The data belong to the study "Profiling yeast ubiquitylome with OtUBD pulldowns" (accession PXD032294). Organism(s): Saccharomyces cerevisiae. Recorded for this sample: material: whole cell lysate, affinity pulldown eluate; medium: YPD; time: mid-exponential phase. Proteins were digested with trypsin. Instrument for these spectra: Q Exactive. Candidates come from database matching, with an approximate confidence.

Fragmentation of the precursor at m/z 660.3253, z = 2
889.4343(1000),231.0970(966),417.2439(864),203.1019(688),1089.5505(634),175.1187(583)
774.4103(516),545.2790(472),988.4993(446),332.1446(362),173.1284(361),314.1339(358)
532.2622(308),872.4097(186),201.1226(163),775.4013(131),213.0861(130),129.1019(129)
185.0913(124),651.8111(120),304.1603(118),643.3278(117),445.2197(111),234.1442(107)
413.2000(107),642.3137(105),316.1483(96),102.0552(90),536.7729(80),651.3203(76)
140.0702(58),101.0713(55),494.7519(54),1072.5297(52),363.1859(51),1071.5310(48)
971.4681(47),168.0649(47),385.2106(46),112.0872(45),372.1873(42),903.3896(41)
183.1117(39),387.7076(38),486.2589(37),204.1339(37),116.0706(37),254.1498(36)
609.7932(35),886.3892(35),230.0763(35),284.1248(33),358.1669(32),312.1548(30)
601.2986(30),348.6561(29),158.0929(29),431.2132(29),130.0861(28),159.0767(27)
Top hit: TETVDNKDIER, probability 99%
Molecular formula: C53H90N16O23 | Calculated monoisotopic mass: 1318.6365 Da | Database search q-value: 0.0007 | Measured neutral mass: 1318.636 Da
Fragment ions: Imm-E (102.0552) | Imm-R-NH3 (112.0872) | y1-NH3 (158.0929) | int. TV-CO (173.1284) | y1 (175.1187) | int. TV-H2O (183.1117) | int. TV (201.1226) | a2 (203.1019) | b2-H2O (213.0861) | int. DN (230.0763) | b2 (231.0970) | y2 (304.1603) | b3-H2O (314.1339) | int. TVD (316.1483) | b3 (332.1446) | y6^2+ (387.7076) | b4-H2O (413.2000) | y3 (417.2439) | b4 (431.2132) | y7^2+ (445.2197) | y8^2+ (494.7519) | y9^2+ (545.2790) | y10^2+ (609.7932) | precursor-H2O^2+ (651.3203) | precursor-NH3^2+ (651.8111) | y6 (774.4103) | y7-NH3 (872.4097) | y7 (889.4343) | y8-NH3 (971.4681) | y8 (988.4993) | y9-H2O (1071.5310) | y9-NH3 (1072.5297) | y9 (1089.5505)